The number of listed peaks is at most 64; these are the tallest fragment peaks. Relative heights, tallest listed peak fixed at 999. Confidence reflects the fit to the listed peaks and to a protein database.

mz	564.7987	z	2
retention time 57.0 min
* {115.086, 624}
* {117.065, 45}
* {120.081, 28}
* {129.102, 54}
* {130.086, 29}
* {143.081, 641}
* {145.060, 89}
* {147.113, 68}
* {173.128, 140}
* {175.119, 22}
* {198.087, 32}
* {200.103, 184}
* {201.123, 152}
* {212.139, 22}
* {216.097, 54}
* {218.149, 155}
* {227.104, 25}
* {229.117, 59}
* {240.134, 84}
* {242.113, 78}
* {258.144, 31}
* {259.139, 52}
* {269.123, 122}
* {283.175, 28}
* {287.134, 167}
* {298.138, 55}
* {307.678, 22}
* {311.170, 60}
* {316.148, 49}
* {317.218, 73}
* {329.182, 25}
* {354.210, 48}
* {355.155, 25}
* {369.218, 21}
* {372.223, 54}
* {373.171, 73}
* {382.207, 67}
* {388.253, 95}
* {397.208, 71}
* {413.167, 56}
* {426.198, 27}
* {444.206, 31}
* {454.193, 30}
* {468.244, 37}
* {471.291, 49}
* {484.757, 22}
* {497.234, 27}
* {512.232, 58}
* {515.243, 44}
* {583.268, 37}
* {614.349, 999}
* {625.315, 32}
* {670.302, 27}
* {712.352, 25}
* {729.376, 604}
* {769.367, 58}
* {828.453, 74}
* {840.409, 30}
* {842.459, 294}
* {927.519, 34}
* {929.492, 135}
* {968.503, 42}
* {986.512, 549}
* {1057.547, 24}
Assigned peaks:
  147.11 y1
  218.15 y2
  317.22 y3
  388.25 y4
  614.35 y6
  307.68 y6++
  729.38 y7
  842.46 y8
  929.49 y9
  986.51 y10
  1057.55 y11
  143.08 b2
  200.10 b3
  287.13 b4
  515.24 b6
  129.10 y1-H2O
  130.09 y1-NH3
  201.12 y2-NH3
  712.35 y7-NH3
  968.50 y10-H2O
  484.76 y10-H2O++
  269.12 b4-H2O
  382.21 b5-H2O
  497.23 b6-H2O
  115.09 a2
  259.14 a4
  117.07 internal-GS-CO
  145.06 internal-GS
  198.09 internal-AGS-H2O
  216.10 internal-AGS
  227.10 internal-PE
  229.12 internal-LD
  240.13 internal-GSL-H2O
  258.14 internal-GSL
  298.14 internal-PEA
  316.15 internal-SLD
  329.18 internal-AGSL
  373.17 internal-GSLD
  397.21 internal-PEAV
  413.17 internal-DPEA
  468.24 internal-PEAVA
Putative peptide: AAGSLDPEAVAK
Match probability: 0.99
Theoretical neutral mass: 1127.5823 Da; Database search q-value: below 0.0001; Order taken from the database: P7-E8

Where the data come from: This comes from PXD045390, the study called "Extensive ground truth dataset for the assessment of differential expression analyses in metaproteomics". Digestion enzyme: trypsin. Instrument: Orbitrap Exploris 480, HCD.